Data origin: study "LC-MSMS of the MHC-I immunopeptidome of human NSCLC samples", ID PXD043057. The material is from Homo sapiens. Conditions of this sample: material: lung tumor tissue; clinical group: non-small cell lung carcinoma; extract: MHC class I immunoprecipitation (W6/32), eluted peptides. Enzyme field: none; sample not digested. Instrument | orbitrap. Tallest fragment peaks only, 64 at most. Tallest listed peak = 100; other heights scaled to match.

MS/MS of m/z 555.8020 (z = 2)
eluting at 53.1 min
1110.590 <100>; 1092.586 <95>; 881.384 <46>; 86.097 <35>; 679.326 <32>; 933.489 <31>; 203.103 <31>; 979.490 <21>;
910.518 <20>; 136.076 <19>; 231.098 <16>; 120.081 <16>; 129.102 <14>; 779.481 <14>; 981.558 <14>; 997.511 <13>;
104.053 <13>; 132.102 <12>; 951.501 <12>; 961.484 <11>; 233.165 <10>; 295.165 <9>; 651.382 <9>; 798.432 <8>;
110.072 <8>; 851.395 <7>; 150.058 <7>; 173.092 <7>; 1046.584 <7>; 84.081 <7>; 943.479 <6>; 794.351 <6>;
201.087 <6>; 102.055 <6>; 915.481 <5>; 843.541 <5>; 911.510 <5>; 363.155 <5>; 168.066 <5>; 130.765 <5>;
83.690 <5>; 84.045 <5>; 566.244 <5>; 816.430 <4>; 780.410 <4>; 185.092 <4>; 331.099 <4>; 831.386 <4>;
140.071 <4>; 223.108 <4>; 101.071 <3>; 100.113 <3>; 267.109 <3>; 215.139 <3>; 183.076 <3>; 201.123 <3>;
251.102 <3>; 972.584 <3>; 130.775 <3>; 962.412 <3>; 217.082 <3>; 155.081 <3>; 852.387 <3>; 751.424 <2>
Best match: EAMKRLSYI 99%
Mods: none | Calculated mass: 1109.5903 Da | Precursor error: -0.8 ppm | Matched intensity: 25% | Species: Homo sapiens | Precursor neutral mass: 1109.589 Da | Stretches of unproven order: R5-S7
Peak labels:
1110.590 <100> <n/a>; 1092.586 <95> <n/a>; 881.384 <46> <n/a>; 86.097 <35> <imm. L/I>; 679.326 <32> <n/a>; 933.489 <31> <n/a>; 203.103 <31> <n/a>; 979.490 <21> <n/a>;
910.518 <20> <y7>; 136.076 <19> <imm. Y>; 231.098 <16> <n/a>; 120.081 <16> <n/a>; 129.102 <14> <n/a>; 779.481 <14> <y6>; 981.558 <14> <y8>; 997.511 <13> <n/a>;
104.053 <13> <imm. M>; 132.102 <12> <y1>; 951.501 <12> <n/a>; 961.484 <11> <b8-H2O>; 233.165 <10> <n/a>; 295.165 <9> <y2>; 651.382 <9> <y5>; 798.432 <8> <b7-H2O>;
110.072 <8> <n/a>; 851.395 <7> <n/a>; 150.058 <7> <n/a>; 173.092 <7> <a2>; 1046.584 <7> <n/a>; 84.081 <7> <imm. K-NH3>; 943.479 <6> <n/a>; 794.351 <6> <n/a>;
201.087 <6> <b2>; 102.055 <6> <a1>; 915.481 <5> <n/a>; 843.541 <5> <n/a>; 911.510 <5> <n/a>; 363.155 <5> <n/a>; 168.066 <5> <n/a>; 130.765 <5> <n/a>;
83.690 <5> <n/a>; 84.045 <5> <imm. E-H2O>; 566.244 <5> <n/a>; 816.430 <4> <n/a>; 780.410 <4> <n/a>; 185.092 <4> <n/a>; 331.099 <4> <n/a>; 831.386 <4> <n/a>;
140.071 <4> <n/a>; 223.108 <4> <n/a>; 101.071 <3> <n/a>; 100.113 <3> <n/a>; 267.109 <3> <n/a>; 215.139 <3> <n/a>; 183.076 <3> <b2-H2O>; 201.123 <3> <n/a>;
251.102 <3> <n/a>; 972.584 <3> <n/a>; 130.775 <3> <n/a>; 962.412 <3> <n/a>; 217.082 <3> <n/a>; 155.081 <3> <n/a>; 852.387 <3> <n/a>; 751.424 <2> <n/a>
Apparently also in the isolation window: TESDIREMM/2 at m/z 556.24, with 150.058 (y1) | 231.098 (b2) | 566.244 (y4) | 679.326 (y5) | 794.351 (y6) | 831.386 (b7) | 881.384 (y7)